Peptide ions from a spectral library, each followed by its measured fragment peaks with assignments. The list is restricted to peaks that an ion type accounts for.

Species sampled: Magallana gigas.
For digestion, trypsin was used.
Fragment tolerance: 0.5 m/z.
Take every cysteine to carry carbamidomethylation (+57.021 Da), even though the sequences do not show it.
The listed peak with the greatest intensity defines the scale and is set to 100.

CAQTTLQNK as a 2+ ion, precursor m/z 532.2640
mz:204.1 ab:6.35 = a2; mz:232.2 ab:9.88 = b2;
mz:261.3 ab:7.13 = y2; mz:360.2 ab:9.77 = b3;
mz:389.3 ab:8.12 = y3; mz:461.4 ab:6.06 = b4;
mz:502.3 ab:13.48 = y4; mz:523.1 ab:100.00 = p-H2O 2+;
mz:603.4 ab:11.69 = y5; mz:657.4 ab:4.70 = b6-H2O;
mz:675.4 ab:4.95 = b6; mz:704.4 ab:27.91 = y6;
mz:705.5 ab:9.59 = y6 isotope; mz:803.4 ab:5.25 = b7;
mz:815.5 ab:4.93 = y7-NH3; mz:832.5 ab:26.64 = y7;
mz:833.5 ab:8.97 = y7 isotope
How sure: almost certain, 99%

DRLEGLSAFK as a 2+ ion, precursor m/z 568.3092
mz:294.3 ab:5.56 = y2; mz:452.3 ab:6.80 = y4;
mz:510.9 ab:94.82 = y9 2+; mz:514.2 ab:8.40 = b4;
mz:547.4 ab:12.60 = y5-H2O; mz:559.6 ab:100.00 = p-H2O 2+;
mz:560.3 ab:12.61 = p-NH3 2+; mz:622.3 ab:10.06 = y6;
mz:684.4 ab:8.55 = b6; mz:734.4 ab:6.00 = y7-NH3;
mz:751.5 ab:5.66 = y7; mz:771.4 ab:5.72 = b7;
mz:842.4 ab:29.54 = b8; mz:843.4 ab:10.68 = b8 isotope;
mz:864.5 ab:5.87 = y8; mz:989.4 ab:21.95 = b9;
mz:990.4 ab:11.16 = b9 isotope
How sure: almost certain, 99%

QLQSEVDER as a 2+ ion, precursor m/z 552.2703
mz:304.3 ab:6.52 = y2; mz:353.3 ab:7.71 = b3-NH3;
mz:419.3 ab:8.01 = y3; mz:431.8 ab:3.17 = y7 2+;
mz:518.3 ab:8.86 = y4; mz:543.1 ab:100.00 = p-H2O 2+;
mz:569.2 ab:2.65 = b5-NH3; mz:647.3 ab:3.49 = y5;
mz:668.3 ab:4.05 = b6-NH3; mz:734.3 ab:10.28 = y6;
mz:782.4 ab:2.54 = b7-H2O; mz:800.4 ab:2.44 = b7;
mz:862.4 ab:4.55 = y7
How sure: almost certain, 99%